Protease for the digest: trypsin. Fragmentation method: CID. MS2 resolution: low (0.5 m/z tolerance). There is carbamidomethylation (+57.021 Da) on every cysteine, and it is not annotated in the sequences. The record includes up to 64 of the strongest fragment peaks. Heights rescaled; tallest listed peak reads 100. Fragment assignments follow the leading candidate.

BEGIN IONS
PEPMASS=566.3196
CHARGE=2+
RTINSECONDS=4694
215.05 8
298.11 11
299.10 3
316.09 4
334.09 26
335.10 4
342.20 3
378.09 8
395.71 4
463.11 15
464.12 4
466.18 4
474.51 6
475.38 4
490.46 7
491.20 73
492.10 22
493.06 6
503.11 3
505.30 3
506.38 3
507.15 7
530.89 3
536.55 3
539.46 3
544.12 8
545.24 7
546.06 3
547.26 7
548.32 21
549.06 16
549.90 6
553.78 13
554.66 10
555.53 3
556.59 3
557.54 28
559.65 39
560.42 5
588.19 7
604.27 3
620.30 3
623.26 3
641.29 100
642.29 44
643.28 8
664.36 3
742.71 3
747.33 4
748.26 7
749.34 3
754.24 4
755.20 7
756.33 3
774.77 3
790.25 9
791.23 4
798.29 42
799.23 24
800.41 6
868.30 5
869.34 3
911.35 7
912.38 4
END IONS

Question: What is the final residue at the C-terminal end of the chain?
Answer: That is threonine (T).

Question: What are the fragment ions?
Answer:
y3 +LTT	334.09
y6 +PPI	641.29
b2 +VD	215.05
b3 +Y	378.09
b4 +L	491.20
b5 +P	588.19
b7 +PI	798.29
b8 +L	911.35
y3-H2O	316.09
y6-H2O	623.26
a4	463.11
precursor-H2O^2	557.54
b4 iso1	492.10
y6 iso1	642.29
b7 iso1	799.23
b8 iso1	912.38

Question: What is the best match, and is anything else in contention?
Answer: VDYLPPILTT
Certainty: 99%

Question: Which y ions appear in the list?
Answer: y3 and y6.

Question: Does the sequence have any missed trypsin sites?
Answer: Zero missed sites.